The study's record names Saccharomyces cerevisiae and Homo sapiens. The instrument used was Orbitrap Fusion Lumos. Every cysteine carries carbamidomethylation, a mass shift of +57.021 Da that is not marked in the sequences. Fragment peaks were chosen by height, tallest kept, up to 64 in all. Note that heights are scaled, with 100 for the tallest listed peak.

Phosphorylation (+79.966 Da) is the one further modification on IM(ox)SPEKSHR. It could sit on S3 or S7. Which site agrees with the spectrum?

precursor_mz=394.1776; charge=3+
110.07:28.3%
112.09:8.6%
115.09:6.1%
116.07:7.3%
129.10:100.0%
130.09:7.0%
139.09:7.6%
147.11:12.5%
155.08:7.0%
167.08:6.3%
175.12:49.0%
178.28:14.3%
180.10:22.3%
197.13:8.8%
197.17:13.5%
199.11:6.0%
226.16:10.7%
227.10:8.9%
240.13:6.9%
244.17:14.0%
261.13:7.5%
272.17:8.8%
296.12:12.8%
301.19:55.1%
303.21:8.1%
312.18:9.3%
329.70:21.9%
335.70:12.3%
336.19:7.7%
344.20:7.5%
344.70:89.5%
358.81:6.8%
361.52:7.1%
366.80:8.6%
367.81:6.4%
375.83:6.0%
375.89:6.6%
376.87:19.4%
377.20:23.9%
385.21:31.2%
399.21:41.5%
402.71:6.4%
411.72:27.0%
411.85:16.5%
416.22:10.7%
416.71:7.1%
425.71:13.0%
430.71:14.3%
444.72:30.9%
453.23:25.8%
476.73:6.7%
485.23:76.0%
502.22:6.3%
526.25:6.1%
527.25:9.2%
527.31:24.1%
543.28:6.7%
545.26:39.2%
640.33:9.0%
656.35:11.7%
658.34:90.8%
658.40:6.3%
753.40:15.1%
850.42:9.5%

S3 accounts for y6++ at 377.20, y3+ at 399.21 and y4+ at 527.31, which S7 cannot do. The site is S3, and the peptide is written IM(ox)S(ph)PEKSHR.

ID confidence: 99%
Explained peaks: 175.12: y1+ | 312.18: y2+ | 399.21: y3+ | 527.31: y4+ | 656.35: y5+ | 753.40: y6+ | 377.20: y6++ | 261.13: b2+ | 411.72: y7-H3PO4++ | 485.23: y8-H3PO4++ | 197.13: b2-CH4SO+ | 361.52: p-H3PO4+++ | 110.07: imm. H | 112.09: imm. R-NH3